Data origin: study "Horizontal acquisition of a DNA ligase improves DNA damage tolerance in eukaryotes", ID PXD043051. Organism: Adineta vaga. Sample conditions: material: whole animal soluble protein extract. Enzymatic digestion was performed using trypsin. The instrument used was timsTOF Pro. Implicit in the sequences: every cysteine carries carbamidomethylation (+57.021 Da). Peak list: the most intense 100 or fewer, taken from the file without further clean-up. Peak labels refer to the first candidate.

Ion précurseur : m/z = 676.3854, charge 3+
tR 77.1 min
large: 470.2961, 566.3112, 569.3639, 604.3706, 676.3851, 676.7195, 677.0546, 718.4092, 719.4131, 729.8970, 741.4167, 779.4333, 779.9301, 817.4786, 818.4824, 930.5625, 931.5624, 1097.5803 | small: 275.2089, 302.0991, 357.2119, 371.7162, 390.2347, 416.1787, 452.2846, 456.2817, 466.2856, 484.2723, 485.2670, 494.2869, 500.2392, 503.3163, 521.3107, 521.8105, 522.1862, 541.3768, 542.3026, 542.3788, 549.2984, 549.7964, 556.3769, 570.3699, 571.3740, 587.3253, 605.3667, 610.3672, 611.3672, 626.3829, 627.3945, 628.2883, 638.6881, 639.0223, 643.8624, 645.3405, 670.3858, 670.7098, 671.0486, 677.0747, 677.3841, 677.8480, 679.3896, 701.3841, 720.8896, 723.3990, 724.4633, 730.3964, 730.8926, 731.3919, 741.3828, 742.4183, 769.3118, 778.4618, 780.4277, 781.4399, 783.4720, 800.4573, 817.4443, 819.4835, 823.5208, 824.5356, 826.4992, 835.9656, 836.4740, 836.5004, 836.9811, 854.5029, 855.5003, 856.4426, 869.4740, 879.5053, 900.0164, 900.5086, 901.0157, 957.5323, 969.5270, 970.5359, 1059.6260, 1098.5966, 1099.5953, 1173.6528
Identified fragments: 275.21 = y2, 357.21 = b3, 390.23 = y3, 452.28 = b4-18, 456.28 = DKLV internal, 470.30 = b4, 485.27 = b9^2, 503.32 = y4, 521.31 = y9-17^2, 521.81 = y9-17^2 13C, 549.30 = b10^2, 549.80 = b10^2 13C, 569.36 = b5, 570.37 = b5 13C, 587.33 = y10^2, 604.37 = y5, 626.38 = b6, 638.69 = y17^3, 639.02 = y17^3 13C, 643.86 = y11^2, 670.39 = precursor-18^3, 670.71 = precursor-17^3, 671.05 = precursor-17^3 13C, 676.39 = precursor^3, 676.72 = precursor^3 13C, 677.05 = precursor^3 13C2, 677.38 = precursor^3 13C3, 701.38 = y12^2, 718.41 = y6, 719.41 = y6 13C, 720.89 = y13-18^2, 723.40 = b7-18, 729.90 = y13^2, 730.40 = y13^2 13C, 730.89 = y13^2 13C2, 731.39 = y13^2 13C3, 741.42 = b7, 742.42 = b7 13C, 779.43 = y14^2, 779.93 = y14^2 13C, 780.43 = y14^2 13C2, 800.46 = y7-17, 817.48 = y7, 818.48 = y7 13C, 819.48 = y7 13C2, 826.50 = a8, 835.97 = y15^2, 836.47 = y15^2 13C, 836.50 = b8-18, 836.98 = y15^2 13C2, 854.50 = b8, 855.50 = b8 13C, 900.02 = y16^2, 930.56 = y8, 931.56 = y8 13C, 957.53 = y17^2, 969.53 = b9, 970.54 = b9 13C, 1097.58 = b10, 1173.65 = y10
ID: IDKLVGDLDQIVNTLDKK, 0.99
Modifications: none
Molecular formula: C89H155N23O30
Monoisotopic mass: 2026.1310 Da
Backbone bonds with an ion: 16 of 17
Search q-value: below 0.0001
Neutral mass: 2026.134 Da